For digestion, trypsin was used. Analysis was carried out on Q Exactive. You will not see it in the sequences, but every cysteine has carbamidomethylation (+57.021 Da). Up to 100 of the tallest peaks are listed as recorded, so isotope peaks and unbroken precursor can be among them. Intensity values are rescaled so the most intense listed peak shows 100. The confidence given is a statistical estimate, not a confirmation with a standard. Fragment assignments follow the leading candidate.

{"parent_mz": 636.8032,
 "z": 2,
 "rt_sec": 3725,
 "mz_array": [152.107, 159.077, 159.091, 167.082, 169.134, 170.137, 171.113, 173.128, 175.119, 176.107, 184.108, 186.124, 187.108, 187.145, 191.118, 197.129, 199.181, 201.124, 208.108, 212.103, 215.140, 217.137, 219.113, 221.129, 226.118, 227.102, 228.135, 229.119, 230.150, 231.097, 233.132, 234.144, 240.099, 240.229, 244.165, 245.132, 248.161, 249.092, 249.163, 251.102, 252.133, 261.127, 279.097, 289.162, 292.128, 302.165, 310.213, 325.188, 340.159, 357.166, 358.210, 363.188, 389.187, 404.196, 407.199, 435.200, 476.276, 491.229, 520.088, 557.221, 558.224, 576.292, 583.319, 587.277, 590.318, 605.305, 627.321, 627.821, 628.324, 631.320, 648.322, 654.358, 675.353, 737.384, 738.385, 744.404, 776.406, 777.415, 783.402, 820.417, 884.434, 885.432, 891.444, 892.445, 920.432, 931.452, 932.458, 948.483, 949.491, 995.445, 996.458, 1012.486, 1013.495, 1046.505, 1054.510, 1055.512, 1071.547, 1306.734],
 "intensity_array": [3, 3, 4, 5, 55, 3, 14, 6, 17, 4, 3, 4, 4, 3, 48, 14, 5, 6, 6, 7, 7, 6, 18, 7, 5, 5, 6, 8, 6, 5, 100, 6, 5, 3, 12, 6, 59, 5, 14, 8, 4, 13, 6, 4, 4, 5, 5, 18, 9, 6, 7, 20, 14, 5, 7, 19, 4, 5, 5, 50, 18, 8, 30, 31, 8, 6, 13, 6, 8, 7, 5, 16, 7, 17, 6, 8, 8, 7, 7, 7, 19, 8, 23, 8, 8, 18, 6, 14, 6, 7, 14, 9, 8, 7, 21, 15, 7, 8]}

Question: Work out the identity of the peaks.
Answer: y2 +TK (248.161), y3 +D (363.188), y4 +L (476.276), y5 +N (590.318), y6 +F (737.384), y7 +M(+15.99) (884.434), y8 +Q (1012.486), b2 +M(+15.99)I (261.127), b3 +Q (389.187), y2-H2O (230.150), y8-CH4SO (948.483), y8-NH3 (995.445), b2-CH4SO (197.129), b3-CH4SO (325.188), a2 (233.132), y2 13C (249.163), y6 13C (738.385), y7 13C (885.432), y8-CH4SO 13C (949.491), y8 13C (1013.495)

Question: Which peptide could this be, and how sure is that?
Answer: M(+15.99)IQM(+15.99)FNLDTK 0.99

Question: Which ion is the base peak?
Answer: Ion a2 is the peak at m/z 233.132: the first 2 residues (MI), charge 1+, minus CO.